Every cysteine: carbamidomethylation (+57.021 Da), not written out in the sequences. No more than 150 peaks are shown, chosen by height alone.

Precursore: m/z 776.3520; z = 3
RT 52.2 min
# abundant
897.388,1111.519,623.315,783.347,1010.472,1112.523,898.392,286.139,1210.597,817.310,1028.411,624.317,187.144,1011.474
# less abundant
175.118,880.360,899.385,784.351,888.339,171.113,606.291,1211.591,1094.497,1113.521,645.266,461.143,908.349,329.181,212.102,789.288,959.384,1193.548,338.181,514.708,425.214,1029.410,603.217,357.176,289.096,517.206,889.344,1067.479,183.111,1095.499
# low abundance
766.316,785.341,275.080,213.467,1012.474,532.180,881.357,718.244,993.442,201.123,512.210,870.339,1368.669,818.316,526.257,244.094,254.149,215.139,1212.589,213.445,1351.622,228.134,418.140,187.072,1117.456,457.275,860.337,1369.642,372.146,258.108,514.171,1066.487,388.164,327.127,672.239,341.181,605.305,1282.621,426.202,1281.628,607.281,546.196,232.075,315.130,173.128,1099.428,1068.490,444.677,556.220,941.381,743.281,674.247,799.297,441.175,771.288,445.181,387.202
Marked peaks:
m/z 175.118: y1 +R
m/z 338.181: y2 +Y
m/z 425.214: y3 +S
m/z 526.257: y4 +T
m/z 623.315: y5 +P
m/z 783.347: y6 +C
m/z 897.388: y7 +N
m/z 1010.472: y8 +I
m/z 1111.519: y9 +T
m/z 1210.597: y10 +V
m/z 171.113: b2 +VA
m/z 286.139: b3 +D
m/z 357.176: b4 +A
m/z 517.206: b5 +C
m/z 645.266: b7 +GA
m/z 817.310: b9 +GD
m/z 959.384: b11 +AA
m/z 1117.456: b13 +AS
m/z 605.305: y5-H2O
m/z 606.291: y5-NH3
m/z 766.316: y6-NH3
m/z 880.360: y7-NH3
m/z 993.442: y8-NH3
m/z 1094.497: y9-NH3
m/z 1351.622: y12-NH3
m/z 556.220: b6-H2O
m/z 799.297: b9-H2O
m/z 870.339: b10-H2O
m/z 941.381: b11-H2O
m/z 329.181: a4
m/z 173.128: int(VT-CO)
m/z 183.111: int(VT-H2O)
m/z 187.072: int(AD)
m/z 187.144: int(TI-CO)
m/z 201.123: int(VT)
m/z 215.139: int(TI)
m/z 228.134: int(IN)
m/z 232.075: int(AC)
m/z 244.094: int(AGD)
m/z 258.108: int(ADA)
m/z 275.080: int(NC)
m/z 289.096: int(ACG)
m/z 315.130: int(AGDA)
m/z 388.164: int(INC)
m/z 418.140: int(ADAC)
m/z 624.317: y5 13C
m/z 784.351: y6 13C
m/z 818.316: b9 13C
m/z 881.357: y7-NH3 13C
m/z 898.392: y7 13C
m/z 1011.474: y8 13C
m/z 1012.474: y8 13C2
m/z 1095.499: y9-NH3 13C
m/z 1112.523: y9 13C
m/z 1113.521: y9 13C2
m/z 1211.591: y10 13C
m/z 1212.589: y10 13C2
ID: VADACGAGDAAASVTINCPTSYR, 0.98
Elemental formula: C94H151N29O36S2
Monoisotopic mass: 2326.0318 Da
Intensity explained: 78%
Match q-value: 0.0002
Observed mass: 2326.034 Da

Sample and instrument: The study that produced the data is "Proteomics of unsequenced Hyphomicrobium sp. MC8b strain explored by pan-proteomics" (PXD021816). The sample comes from Hyphomicrobium sp. MC8b. Experimental condition: strain: MC8b; material: cells; medium: mineral minimal medium; time: exponential phase; genome: PRJEB40967. The proteins were cleaved with trypsin. Mass spectrometer used: Q Exactive HF.